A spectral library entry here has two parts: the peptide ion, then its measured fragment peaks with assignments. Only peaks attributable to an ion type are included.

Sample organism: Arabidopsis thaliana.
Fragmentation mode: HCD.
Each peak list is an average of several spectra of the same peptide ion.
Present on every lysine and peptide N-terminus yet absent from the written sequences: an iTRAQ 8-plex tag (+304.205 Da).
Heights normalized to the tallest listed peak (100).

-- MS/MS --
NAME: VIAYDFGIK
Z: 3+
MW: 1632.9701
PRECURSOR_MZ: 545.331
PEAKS
> m=136.075 h=100 = Imm-Y
> m=305.211 h=24 = intact tag
> m=404.277 h=81 = b1
> m=451.314 h=84 = y1
> m=517.360 h=41 = b2
> m=588.397 h=59 = b3
> m=621.419 h=13 = y3
> m=866.493 h=20 = b5
> m=1070.576 h=8 = b7
Match confidence: confident